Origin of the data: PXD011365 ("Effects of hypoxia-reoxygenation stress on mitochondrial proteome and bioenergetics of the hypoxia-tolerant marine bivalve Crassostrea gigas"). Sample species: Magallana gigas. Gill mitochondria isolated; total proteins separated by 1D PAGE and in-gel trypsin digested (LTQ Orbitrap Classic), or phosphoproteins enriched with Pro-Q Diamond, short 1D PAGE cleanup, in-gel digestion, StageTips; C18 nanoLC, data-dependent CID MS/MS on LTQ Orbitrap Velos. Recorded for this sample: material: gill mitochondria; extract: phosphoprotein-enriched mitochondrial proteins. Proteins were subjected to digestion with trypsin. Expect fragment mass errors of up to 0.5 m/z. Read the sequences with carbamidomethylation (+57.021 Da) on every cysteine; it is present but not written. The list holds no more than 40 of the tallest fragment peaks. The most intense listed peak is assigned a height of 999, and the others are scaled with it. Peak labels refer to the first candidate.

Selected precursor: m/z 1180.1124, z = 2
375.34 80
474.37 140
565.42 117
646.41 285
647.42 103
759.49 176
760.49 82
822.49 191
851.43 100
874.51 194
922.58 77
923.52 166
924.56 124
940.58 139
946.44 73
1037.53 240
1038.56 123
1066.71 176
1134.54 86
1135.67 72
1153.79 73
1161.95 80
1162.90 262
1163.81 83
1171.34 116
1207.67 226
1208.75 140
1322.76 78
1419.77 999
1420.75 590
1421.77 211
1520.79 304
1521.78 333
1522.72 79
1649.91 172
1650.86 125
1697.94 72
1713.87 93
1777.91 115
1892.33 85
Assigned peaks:
mz,ion
375.34,y3 +SIR
474.37,y4 +V
646.41,y6 +GD
759.49,y7 +I
874.51,y8 +D
1207.67,y11 +GLY
1419.77,y13 +PD
1520.79,y14 +T
1649.91,y15 +E
1777.91,y16 +Q
946.44,y17++ +L
1066.71,y19++ +LQ
940.58,b8
1713.87,b15
565.42,b5-NH3
822.49,b7-NH3
922.58,b8-H2O
923.52,b8-NH3
1134.54,b10-H2O
1037.53,y9 or b9
1171.34,precursor-H2O++
647.42,y6 isotope
760.49,y7 isotope
924.56,b8-NH3 isotope
1208.75,y11 isotope
1420.75,y13 isotope
1521.78,y14 isotope
1650.86,y15 isotope
Best hit: QVLQLQETPDGLYDIGDVSIR [0.99]
Error: +1.5 ppm | Bond coverage: 12 of 20